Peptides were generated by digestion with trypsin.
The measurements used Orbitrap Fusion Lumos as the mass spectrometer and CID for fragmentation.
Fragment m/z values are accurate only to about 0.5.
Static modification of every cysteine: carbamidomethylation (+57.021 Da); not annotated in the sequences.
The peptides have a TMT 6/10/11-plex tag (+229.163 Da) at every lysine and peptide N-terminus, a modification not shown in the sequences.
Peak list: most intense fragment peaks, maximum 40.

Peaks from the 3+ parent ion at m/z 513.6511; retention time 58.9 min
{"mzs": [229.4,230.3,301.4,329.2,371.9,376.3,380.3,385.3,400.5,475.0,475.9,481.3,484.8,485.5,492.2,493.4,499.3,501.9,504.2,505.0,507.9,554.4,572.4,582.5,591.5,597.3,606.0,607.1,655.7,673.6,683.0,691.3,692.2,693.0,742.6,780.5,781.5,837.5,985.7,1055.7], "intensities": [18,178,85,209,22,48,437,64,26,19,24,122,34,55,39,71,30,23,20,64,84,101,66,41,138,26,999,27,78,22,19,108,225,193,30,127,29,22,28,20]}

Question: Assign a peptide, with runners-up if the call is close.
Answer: VPQPEGLGRK (99%)

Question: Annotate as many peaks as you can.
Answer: 301.4 is a1, 329.2 is b1, 376.3 is y1, 380.3 is y5++, 475.9 is b7++, 493.4 is y7++, 507.9 is parent-H2O+++, 554.4 is b3, 572.4 is y3-NH3, 582.5 is b9++, 606.0 is y9++, 742.6 is y5-NH3, 780.5 is b5, 781.5 is b5 isotope, 837.5 is b6, 985.7 is y7

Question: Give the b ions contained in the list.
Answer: b1, b3, b5, b6, b7 and b9.

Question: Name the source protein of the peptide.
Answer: Isoform 4 of Plectin (PLEC, Q15149-4), residues 8 to 17.